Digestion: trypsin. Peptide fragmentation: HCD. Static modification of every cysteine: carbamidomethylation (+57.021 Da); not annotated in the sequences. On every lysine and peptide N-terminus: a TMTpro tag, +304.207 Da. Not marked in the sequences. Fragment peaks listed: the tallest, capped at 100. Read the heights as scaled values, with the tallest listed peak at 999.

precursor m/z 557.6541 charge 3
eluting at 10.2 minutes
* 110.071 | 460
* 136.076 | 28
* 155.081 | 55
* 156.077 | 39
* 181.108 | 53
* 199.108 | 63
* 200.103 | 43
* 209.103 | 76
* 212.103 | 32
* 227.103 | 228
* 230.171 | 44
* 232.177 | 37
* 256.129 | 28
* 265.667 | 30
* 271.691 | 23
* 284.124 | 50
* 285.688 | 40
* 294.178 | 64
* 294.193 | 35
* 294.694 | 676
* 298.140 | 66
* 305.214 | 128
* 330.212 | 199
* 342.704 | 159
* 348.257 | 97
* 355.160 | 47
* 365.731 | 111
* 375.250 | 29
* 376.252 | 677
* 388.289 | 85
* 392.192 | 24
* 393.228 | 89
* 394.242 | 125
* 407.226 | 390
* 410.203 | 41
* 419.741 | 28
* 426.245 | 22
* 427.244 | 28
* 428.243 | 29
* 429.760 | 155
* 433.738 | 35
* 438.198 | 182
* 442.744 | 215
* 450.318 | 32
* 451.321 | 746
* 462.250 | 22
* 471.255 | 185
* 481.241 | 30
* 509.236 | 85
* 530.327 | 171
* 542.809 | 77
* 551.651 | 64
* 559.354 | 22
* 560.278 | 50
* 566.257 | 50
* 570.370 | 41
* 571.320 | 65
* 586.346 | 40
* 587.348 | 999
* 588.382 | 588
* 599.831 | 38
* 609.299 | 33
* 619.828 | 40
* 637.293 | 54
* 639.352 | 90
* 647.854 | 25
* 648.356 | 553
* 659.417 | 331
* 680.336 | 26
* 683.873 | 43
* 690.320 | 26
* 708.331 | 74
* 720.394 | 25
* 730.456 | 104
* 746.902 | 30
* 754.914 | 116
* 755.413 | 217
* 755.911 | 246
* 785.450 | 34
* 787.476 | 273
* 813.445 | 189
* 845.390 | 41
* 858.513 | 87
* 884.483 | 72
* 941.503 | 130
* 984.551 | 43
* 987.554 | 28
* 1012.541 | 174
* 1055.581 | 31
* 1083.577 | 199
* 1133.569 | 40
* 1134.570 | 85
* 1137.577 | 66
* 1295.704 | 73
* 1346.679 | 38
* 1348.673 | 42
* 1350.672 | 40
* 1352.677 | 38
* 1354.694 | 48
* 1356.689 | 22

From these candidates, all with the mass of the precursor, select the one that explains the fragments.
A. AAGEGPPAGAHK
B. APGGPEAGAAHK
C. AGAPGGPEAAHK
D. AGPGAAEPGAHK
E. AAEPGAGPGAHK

The answer is B.

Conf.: 99%
Peak annotations:
  587.348 b4
  451.321 y1
  376.252 b1
  294.694 y2++
  588.382 y2
  648.356 y11++
  110.071 immonium H
  659.417 y3
  787.476 y5
  227.103 int PE
  330.212 y3++
  1083.577 b10
  813.445 b6
  438.198 int PGGPE
  1012.541 b9
  530.327 b3
  429.760 y6++
  941.503 b8
  305.214 tag ion
  394.242 y5++
  365.731 y4++
  730.456 y4
  348.257 a1
  639.352 y11-H2O++
  858.513 y6
  509.236 int PGGPEA
  542.809 y8++
  209.103 int AH
  1295.704 y11
  884.483 b7
  298.140 int PEA
  571.320 y9++
  551.651 prec-H2O+++
  199.108 int PE-CO
  155.081 int PG
  181.108 int AH-CO
  284.124 int GPE
  355.160 int GPEA
  984.551 a9
  200.103 int AGA
  570.370 y2-H2O
  599.831 y10++
  785.450 a6
  212.103 int PGG
  1055.581 a10
  987.554 y7
  559.354 a4